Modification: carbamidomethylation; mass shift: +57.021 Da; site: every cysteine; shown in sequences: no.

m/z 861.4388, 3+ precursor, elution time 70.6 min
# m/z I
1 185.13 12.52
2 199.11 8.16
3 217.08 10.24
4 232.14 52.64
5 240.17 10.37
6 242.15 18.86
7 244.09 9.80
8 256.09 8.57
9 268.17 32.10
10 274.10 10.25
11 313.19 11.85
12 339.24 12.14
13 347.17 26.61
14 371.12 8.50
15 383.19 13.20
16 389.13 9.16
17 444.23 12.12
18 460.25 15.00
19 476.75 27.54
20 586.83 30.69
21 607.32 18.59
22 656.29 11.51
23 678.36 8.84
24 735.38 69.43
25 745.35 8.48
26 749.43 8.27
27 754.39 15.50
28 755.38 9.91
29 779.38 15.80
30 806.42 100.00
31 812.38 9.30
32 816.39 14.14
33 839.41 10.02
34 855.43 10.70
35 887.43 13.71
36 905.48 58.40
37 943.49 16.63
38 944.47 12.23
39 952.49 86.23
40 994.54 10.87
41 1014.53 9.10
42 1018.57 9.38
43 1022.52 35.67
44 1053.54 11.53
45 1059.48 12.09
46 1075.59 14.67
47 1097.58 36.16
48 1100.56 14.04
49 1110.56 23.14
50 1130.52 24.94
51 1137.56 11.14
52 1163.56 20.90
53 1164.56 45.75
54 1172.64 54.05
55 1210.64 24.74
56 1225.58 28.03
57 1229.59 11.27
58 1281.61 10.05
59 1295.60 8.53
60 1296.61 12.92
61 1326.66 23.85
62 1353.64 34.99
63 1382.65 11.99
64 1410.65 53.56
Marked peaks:
mz,ion
678.36,y5
735.38,y6 +G
806.42,y7 +A
905.48,y8 +V
1018.57,y9 +L
1075.59,y10 +G
1172.64,y11 +P
586.83,y11^2
1097.58,y21^2
274.10,b3 +GDT
389.13,b4 +D
656.29,b7 +PAV
812.38,b8 +R
1137.56,b11 +PVE
1281.61,b13 +GS
1410.65,b14 +E
839.41,b17^2 +PGL
779.38,y15-17^2
256.09,b3-18
371.12,b4-18
745.35,b15-18^2
944.47,b20-17^2
1382.65,a14
855.43,parent-18^3
217.08,int(DT)
268.17,int(PAV)
383.19,int(DPAV)
Call: GDTDPAVRPVEGSEPGLVAGFNLER
Match probability: 0.90
Mods: none; Monoisotopic mass: 2581.2772 Da; Precursor mass error: +6.7 ppm; Explained intensity: 46%; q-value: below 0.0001; Residues the ladder does not order: G1-T3, P5-V7, P9-E11, G12-S13, F21-R25

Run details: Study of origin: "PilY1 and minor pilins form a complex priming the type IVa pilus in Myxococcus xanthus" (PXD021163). The sample was taken from Myxococcus xanthus DK 1622. Recorded for this sample: strain: DK1622 derivative. Protease: trypsin. The instrument used was Q Exactive.